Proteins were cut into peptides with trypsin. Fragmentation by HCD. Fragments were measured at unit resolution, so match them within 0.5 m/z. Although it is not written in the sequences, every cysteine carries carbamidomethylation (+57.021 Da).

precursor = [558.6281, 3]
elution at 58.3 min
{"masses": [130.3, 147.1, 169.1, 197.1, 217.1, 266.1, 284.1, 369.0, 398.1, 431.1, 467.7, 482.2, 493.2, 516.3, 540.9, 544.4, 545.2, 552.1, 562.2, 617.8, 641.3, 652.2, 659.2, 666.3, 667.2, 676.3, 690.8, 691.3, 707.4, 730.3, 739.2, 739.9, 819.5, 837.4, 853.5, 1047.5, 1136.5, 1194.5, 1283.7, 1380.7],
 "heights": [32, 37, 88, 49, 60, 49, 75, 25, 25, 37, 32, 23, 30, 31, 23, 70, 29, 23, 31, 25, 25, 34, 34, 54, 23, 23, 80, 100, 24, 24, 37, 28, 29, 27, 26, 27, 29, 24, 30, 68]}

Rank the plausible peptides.
1. VPPPFSDDKFIFHK (0.99)

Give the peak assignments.
147.1 (y1); 284.1 (y2); 431.1 (y3); 544.4 (y4); 819.5 (y6); 467.7 (y7++); 1136.5 (y9); 1283.7 (y10); 1380.7 (y11); 690.8 (y11++); 739.2 (y12++); 493.2 (y12+++); 197.1 (b2); 730.3 (y12-H2O++); 837.4 (b8-H2O); 169.1 (a2); 266.1 (y2-H2O or a3); 545.2 (y4 isotope)

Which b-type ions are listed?
b2.

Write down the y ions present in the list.
y1, y2, y3, y4, y6, y7, y9, y10, y11 and y12.

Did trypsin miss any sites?
1 in total, after K9.

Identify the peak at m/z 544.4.
The identity of the m/z 544.4 peak is y4: the last 4 residues (IFHK), charge 1+.